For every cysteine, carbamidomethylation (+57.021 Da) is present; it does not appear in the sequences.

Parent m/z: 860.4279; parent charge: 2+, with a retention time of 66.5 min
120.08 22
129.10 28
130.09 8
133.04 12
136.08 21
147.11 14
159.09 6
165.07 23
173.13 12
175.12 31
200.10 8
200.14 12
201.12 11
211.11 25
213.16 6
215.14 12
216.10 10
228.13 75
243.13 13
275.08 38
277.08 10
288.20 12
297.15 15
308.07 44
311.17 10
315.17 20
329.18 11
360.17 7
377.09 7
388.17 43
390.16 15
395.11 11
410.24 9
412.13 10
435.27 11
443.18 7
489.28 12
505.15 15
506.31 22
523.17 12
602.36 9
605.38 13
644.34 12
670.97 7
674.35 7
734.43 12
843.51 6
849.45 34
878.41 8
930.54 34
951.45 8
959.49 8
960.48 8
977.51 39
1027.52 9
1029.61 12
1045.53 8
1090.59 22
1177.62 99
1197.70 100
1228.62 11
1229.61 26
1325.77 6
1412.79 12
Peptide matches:
- M[Oxidation]CSQPAVSQLLSNIR (99%)
Formula: C70H122N22O24S2; Precursor error: -1.8 ppm; Share of listed intensity explained: 34%; Neutral mass: 1718.841 Da
Peak labels:
ion	m/z
y1 +R	175.12
y2 +I	288.20
y4 +SN	489.28
y5 +L	602.36
y7 +QL	843.51
y8 +S	930.54
y9 +V	1029.61
y11 +PA	1197.70
y12 +Q	1325.77
y13 +S	1412.79
b2 +M[Oxidation]C	308.07
b3 +S	395.11
b4 +Q	523.17
y9-H2O^2	506.31
b3-H2O	377.09
b4-H2O	505.15
internal-QPA	297.15
internal-SQL-H2O	311.17
internal-VSQ	315.17
internal-SQL	329.18
imm(C(cam))	133.04

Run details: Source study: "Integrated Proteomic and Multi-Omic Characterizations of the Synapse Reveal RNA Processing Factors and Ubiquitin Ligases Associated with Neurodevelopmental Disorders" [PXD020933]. The study covers Homo sapiens and Mus musculus. PSD fractionation (sucrose/Triton/deoxycholate) or antibody immunoprecipitation from cortex lysate; SDS-PAGE, gel slices trypsin-digested, peptides extracted, stage-tip desalting; nanoLC (EASY-nLC1200) on Q Exactive Plus Orbitrap. Conditions of this sample: strain: hiPSC-derived induced neurons; material: induced neurons; time: 3 weeks; extract: postsynaptic density fraction. Protease used: trypsin. Fragmented by HCD.